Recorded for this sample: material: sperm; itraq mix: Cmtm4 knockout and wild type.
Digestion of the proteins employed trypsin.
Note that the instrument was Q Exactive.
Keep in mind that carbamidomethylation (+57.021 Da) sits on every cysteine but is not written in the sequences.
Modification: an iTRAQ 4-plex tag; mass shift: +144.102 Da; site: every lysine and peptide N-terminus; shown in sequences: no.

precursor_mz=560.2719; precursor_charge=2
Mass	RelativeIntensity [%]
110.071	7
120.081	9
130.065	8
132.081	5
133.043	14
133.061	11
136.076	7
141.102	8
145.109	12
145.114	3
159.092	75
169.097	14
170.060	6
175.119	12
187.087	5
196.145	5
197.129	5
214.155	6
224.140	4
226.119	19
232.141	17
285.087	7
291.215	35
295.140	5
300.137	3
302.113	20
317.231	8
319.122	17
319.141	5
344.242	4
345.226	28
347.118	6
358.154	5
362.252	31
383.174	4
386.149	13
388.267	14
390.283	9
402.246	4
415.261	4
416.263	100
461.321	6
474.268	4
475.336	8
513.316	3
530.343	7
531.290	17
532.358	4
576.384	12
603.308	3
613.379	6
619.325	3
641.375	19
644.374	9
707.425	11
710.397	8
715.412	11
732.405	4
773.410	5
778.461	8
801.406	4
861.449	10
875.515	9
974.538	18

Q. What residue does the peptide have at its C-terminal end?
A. Asparagine (N).

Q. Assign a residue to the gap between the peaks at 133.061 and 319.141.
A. Delta = 186.080; match: tryptophan (W) (residue mass 186.079).

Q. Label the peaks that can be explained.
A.
* 133.06 = y(1)
* 319.14 = y(2)
* 232.14 = b(1)
* 345.23 = b(2)
* 416.26 = b(3)
* 513.32 = b(4)
* 641.38 = b(5)
* 801.41 = b(6)
* 302.11 = y(2)-NH3
* 317.23 = a(2)
* 388.27 = a(3)
* 613.38 = a(5)
* 773.41 = a(6)
* 386.15 = internal PQC
* 133.04 = immonium C(cam)
* 159.09 = immonium W
* 145.11 = cleaved tag

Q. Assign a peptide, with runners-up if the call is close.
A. SIAPQCWN, probability 0.99

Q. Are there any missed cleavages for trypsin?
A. None present.

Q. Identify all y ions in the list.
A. y1 and y2.

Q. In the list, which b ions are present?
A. b1, b2, b3, b4, b5 and b6.